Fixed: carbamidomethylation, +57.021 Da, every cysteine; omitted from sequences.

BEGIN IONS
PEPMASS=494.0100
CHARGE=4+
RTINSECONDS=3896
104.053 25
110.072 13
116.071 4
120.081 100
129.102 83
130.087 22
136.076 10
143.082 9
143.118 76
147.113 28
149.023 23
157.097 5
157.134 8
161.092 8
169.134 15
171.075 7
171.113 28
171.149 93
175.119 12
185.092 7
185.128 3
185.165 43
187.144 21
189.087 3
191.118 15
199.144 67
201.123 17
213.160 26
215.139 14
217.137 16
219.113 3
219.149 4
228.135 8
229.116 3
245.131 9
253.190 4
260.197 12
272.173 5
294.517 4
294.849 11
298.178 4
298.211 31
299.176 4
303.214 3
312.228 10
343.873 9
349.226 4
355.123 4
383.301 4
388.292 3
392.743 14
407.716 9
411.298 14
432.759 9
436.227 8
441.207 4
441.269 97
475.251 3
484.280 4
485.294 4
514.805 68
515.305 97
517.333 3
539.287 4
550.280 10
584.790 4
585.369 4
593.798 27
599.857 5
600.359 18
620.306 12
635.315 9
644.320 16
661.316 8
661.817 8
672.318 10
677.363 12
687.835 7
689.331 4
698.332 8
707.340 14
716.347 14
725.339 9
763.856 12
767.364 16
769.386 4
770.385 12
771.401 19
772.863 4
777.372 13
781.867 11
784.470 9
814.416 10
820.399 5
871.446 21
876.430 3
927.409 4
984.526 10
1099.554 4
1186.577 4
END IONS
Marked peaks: y1 +K at 147.113 | y2 +I at 260.197 | y3 +K at 388.292 | y4 +E at 517.333 | y5 +C at 677.363 | y6 +H at 814.416 | y6++ at 407.716 | y7 +G at 871.446 | y7++ at 436.227 | y8 +L at 984.526 | y9 +D at 1099.554 | y9++ at 550.280 | y10 +S at 1186.577 | y10++ at 593.798 | y11++ +T at 644.320 | y12++ +S at 687.835 | y13++ +G at 716.347 | y14++ +M at 781.867 | b2 +VV at 199.144 | b3 +V at 298.211 | b4 +L at 411.298 | y1-H2O at 129.102 | y1-NH3 at 130.087 | y10-H2O++ at 584.790 | y11-H2O++ at 635.315 | y13-H2O++ at 707.340 | y14-H2O++ at 772.863 | a2 at 171.149 | a4 at 383.301 | int(VVL) at 312.228 | immonium M at 104.053 | immonium H at 110.072
Call: VVVLMGSTSDLGHCEKIK
Estimated confidence: 99%
Formula: C84H145N23O27S2 | Calculated mass: 1972.0122 Da | Precursor error: -0.6 ppm | Intensity explained: 37% | Residues whose order the peaks leave open: none

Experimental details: The analysed material came from Homo sapiens. Sample conditions: material: peripheral blood mononuclear cells; treatment: inflammatory stimulation plus dexamethasone; extract: cytoplasmic proteins. The protease used was trypsin. Ions fragmented via HCD.